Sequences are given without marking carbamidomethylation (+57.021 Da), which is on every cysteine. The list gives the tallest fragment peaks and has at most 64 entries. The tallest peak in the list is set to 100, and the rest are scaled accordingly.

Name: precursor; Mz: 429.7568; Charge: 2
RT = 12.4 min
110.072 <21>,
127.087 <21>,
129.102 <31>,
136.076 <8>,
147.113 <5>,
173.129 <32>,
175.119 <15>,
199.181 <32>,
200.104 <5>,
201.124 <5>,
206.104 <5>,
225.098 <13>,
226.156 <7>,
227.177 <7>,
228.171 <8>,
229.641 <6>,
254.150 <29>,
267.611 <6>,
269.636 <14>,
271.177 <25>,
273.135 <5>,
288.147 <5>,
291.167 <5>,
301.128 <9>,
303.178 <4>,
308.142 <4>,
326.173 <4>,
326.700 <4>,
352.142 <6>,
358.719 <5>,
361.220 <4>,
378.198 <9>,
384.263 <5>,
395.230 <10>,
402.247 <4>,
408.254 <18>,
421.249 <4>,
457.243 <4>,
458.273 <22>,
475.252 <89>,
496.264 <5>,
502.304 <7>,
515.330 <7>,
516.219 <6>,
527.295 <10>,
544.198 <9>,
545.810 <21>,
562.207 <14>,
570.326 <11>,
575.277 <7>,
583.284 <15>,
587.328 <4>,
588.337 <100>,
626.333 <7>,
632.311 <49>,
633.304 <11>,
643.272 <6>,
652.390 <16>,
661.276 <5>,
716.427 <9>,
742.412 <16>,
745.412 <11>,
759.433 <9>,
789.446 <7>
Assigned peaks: y1 at 147.113, y3 at 291.167, y4 at 378.198, y5 at 475.252, y6 at 588.337, y7 at 759.433, b2 at 271.177, b3 at 384.263, y1-H2O at 129.102, y5-H2O at 457.243, y6-H2O at 570.326, y7-NH3 at 742.412, b2-NH3 at 254.150
Interpretation: VK[+43.0058]LPSGSK
ID confidence: 0.80
Other possibilities: [+43.0058]-VKLPSGSK (confidence 0.10)
The peaks do not settle the modification site.
Protein: Large ribosomal subunit protein uL2 (RPL8, P62917)
Species: Homo sapiens
Measured neutral mass: 857.499 Da

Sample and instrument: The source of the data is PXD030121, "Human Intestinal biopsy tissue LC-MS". Sample species: Homo sapiens. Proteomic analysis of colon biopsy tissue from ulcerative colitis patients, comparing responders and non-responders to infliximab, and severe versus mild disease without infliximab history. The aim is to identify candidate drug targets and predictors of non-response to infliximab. Sample conditions: material: colon biopsy tissue; clinical group: severe ulcerative colitis; treatment: none (no infliximab history). Digested with trypsin. Spectra were recorded on Orbitrap Exploris 480 using HCD fragmentation.